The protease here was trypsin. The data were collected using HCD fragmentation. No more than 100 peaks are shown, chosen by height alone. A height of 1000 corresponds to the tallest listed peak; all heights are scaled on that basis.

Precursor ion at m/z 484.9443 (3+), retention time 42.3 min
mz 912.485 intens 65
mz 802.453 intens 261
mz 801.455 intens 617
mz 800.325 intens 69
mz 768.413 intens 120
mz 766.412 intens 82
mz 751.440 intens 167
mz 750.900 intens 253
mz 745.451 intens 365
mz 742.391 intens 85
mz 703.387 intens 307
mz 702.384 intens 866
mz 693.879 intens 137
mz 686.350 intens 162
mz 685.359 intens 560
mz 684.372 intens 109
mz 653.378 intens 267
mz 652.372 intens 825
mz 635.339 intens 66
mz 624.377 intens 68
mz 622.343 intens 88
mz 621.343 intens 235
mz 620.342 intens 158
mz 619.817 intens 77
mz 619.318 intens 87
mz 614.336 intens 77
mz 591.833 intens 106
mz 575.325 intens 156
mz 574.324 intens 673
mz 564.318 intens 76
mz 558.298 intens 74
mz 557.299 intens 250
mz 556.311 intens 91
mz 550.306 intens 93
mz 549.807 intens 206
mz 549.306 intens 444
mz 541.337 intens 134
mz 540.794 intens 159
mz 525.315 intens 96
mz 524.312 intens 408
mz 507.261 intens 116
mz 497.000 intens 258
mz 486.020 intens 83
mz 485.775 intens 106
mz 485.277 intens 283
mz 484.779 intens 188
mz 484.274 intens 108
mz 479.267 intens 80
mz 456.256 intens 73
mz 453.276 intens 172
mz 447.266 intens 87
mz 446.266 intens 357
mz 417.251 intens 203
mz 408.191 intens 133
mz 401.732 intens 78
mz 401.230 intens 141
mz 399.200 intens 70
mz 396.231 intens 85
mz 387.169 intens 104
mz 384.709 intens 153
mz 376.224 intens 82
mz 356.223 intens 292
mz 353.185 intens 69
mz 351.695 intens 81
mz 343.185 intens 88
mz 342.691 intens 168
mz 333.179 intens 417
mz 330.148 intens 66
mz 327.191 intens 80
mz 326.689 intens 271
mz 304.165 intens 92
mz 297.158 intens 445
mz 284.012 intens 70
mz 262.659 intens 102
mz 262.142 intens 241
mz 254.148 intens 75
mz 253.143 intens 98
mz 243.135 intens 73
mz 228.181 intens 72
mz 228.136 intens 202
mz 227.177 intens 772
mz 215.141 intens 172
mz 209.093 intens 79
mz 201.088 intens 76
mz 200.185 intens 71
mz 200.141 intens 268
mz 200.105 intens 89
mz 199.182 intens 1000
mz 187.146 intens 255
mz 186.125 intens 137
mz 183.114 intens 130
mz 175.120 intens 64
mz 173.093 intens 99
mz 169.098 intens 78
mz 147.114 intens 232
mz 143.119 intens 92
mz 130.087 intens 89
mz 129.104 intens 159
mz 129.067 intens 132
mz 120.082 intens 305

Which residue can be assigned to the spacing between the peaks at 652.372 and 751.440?
Difference 99.068, in line with valine (V) (residue mass 99.068).

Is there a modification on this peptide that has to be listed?
None to report.

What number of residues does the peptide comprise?
It contains 13 residues.

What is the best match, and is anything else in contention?
LLEPAQVQQLADK
Chance of being right: 99%
Other possibilities: none

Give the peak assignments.
199.182 is a2, 702.384 is y6, 652.372 is b6, 227.177 is b2, 574.324 is y5, 801.455 is y7, 685.359 is y6-NH3, 297.158 is int PAQ, 549.306 is y10++, 333.179 is y3, 524.312 is b5, 446.266 is y4, 703.387 is y6 M+1, 356.223 is b3, 200.141 is int QV-CO, 653.378 is b6 M+1, 802.453 is y7 M+1, 557.299 is y5-NH3, 262.142 is y2, 147.114 is y1, 549.807 is y10++ M+1, 228.136 is int QV, 215.141 is int LE-CO, 453.276 is b4, 342.691 is y6-H2O++, 751.440 is b7, 129.104 is y1-H2O, 540.794 is y10-NH3++, 575.325 is y5 M+1, 401.230 is y7++, 684.372 is y6-H2O, 525.315 is b5 M+1, 550.306 is y10++ M+2, 556.311 is y5-H2O, 200.105 is int AQ, 130.087 is y1-NH3, 343.185 is y6-NH3++, 447.266 is y4 M+1, 351.695 is y6++, 479.267 is precursor-NH3+++, 169.098 is int PA, 401.732 is y7++ M+1, 558.298 is y5-NH3 M+1, 456.256 is y8-H2O++, 243.135 is int LE, 228.181 is b2 M+1, 200.185 is a2 M+1, 624.377 is a6, 635.339 is b6-NH3, 912.485 is y8-NH3